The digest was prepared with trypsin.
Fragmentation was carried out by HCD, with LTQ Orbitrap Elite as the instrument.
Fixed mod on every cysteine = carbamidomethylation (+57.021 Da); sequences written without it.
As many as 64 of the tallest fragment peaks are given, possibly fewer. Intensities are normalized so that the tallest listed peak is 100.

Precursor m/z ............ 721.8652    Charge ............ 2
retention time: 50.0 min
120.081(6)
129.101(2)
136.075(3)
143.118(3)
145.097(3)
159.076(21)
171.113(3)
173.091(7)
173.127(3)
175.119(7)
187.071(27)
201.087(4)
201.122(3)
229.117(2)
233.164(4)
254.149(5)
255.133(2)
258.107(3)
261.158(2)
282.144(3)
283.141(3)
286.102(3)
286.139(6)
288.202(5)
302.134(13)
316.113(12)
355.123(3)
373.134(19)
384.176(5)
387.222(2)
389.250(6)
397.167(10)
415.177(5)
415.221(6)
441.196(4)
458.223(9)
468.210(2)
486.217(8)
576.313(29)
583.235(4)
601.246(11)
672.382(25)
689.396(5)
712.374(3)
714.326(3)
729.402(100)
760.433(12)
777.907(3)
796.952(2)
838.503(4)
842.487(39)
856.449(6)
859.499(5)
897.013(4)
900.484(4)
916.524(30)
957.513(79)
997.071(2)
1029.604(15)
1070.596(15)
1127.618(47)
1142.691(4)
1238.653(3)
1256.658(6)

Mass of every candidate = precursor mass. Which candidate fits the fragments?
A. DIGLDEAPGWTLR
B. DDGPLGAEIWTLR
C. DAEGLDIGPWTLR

DAEGLDIGPWTLR, labeled C. Count of matched b and y ions: 7 for A, 3 for B and 16 for C.

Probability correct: 99%
Assignments: 175.119 is y1, 288.202 is y2, 389.250 is y3, 672.382 is y5, 729.402 is y6, 842.487 is y7, 957.513 is y8, 1070.596 is y9, 1127.618 is y10, 1256.658 is y11, 187.071 is b2, 316.113 is b3, 373.134 is b4, 486.217 is b5, 601.246 is b6, 714.326 is b7, 712.374 is y6-NH3, 1238.653 is y11-H2O, 355.123 is b4-H2O, 468.210 is b5-H2O, 583.235 is b6-H2O, 159.076 is a2, 458.223 is a5, 143.118 is internal GL-CO, 171.113 is internal GL, 173.091 is internal AE-CO, 201.087 is internal AE, 201.122 is internal LD-CO, 229.117 is internal LD, 258.107 is internal AEG, 286.139 is internal GLD